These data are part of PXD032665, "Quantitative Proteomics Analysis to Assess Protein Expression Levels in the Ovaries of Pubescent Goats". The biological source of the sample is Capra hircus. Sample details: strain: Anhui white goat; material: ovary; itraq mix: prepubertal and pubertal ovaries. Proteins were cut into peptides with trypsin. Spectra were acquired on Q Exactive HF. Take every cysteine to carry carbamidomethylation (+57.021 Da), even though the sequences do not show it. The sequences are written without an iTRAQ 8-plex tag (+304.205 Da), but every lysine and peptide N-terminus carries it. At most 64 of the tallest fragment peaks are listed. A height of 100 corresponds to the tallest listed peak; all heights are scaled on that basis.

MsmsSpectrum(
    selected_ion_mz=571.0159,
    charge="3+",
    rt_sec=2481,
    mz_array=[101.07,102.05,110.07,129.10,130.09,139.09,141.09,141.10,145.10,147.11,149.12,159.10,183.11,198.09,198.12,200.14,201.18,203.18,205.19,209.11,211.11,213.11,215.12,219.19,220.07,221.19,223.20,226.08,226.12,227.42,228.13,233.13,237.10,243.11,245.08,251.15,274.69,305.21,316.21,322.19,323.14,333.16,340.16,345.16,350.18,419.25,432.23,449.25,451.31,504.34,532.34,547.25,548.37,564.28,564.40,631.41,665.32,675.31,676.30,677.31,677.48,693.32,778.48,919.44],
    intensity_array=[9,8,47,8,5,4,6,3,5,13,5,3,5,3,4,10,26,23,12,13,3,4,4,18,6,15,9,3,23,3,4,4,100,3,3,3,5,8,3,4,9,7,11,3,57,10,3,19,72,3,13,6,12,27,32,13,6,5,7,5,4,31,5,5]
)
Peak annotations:
451.31,y1
548.37,y2
274.69,y2^2+
419.25,b1
532.34,b2
631.41,b3
778.48,b4
504.34,a2
101.07,imm. Q
Best candidate: NIVFQSAVPK, 99%
Chemical formula: C65[13C]14H131N19[15N]2O20; Matched intensity: 18%; Backbone bonds with an ion: 6 of 9; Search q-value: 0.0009; Order not fixed by the main ion series: Q5-V8